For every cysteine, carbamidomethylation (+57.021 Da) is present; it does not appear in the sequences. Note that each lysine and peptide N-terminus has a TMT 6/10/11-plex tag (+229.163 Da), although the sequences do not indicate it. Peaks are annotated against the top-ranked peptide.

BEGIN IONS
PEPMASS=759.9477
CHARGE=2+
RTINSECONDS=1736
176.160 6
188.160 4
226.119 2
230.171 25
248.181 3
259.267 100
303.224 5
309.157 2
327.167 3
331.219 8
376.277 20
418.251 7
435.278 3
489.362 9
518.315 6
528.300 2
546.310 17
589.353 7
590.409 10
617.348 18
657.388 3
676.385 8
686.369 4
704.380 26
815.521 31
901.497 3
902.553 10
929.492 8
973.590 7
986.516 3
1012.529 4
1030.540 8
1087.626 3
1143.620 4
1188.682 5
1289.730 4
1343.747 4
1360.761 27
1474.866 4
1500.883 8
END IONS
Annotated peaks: 376.277: y(1) +K; 489.362: y(2) +I; 590.409: y(3) +T; 815.521: y(5) +PQ; 902.553: y(6) +S; 973.590: y(7) +A; 1188.682: y(9) +SQ; 331.219: b(1) +T; 418.251: b(2) +S; 546.310: b(3) +Q; 617.348: b(4) +A; 704.380: b(5) +S; 929.492: b(7) +PQ; 1030.540: b(8) +T; 1143.620: b(9) +I; 528.300: b(3)-H2O; 686.369: b(5)-H2O; 1012.529: b(8)-H2O; 303.224: a(1); 518.315: a(3); 589.353: a(4); 676.385: a(5); 901.497: a(7); 226.119: int PQ; 309.157: int PQT-H2O; 327.167: int PQT; 230.171: intact tag
Ranking:
  TSQASPQTIK | 99%
Theoretical neutral mass: 1517.8819 Da
Precursor error: -0.7 ppm
Species: Bacillus subtilis
Stretches of unproven order: P6-Q7

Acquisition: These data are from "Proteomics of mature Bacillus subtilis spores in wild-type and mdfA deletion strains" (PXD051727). Taxonomy: Bacillus subtilis PY79. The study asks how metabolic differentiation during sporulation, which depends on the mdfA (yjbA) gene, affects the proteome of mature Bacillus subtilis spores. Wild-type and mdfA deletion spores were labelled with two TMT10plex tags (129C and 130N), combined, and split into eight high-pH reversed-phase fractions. Experimental condition: strain: PY79; material: mature spores; extract: high pH reversed-phase peptide fraction; fraction: 4. Digestion of the proteins employed trypsin. Data acquired on Orbitrap Fusion.